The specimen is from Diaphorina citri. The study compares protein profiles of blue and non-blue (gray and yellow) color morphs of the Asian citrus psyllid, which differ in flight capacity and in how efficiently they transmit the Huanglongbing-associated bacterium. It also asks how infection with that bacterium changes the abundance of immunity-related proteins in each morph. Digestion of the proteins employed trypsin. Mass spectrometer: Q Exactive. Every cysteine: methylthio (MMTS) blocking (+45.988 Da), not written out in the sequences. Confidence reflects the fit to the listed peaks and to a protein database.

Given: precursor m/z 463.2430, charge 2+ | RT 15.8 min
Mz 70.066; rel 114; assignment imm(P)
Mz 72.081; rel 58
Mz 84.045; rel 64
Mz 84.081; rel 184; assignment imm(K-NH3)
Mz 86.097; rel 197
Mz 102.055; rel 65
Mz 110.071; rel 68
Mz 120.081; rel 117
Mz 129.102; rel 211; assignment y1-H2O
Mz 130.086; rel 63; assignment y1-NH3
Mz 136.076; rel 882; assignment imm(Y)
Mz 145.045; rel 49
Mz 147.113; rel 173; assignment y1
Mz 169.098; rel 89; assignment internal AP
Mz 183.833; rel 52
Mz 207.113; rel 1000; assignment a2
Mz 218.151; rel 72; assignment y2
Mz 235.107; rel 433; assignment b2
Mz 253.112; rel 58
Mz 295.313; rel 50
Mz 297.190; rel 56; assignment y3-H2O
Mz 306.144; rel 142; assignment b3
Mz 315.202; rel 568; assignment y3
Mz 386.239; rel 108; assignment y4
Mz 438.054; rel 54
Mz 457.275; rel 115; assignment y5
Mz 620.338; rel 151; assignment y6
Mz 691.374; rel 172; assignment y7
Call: AYAYAAPAK
Certainty: near certain
Alternatives: none
Chemical formula: C44H64N10O12
Monoisotopic mass: 924.4705 Da
Bonds covered: 7 of 8
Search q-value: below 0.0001
Protein: Cuticle protein 12.5-like isoform X1 (LOC103514025, A0A1S3D9B9)
Organism: Diaphorina citri
Precursor neutral mass: 924.471 Da
Residues whose order the peaks leave open: A1-Y2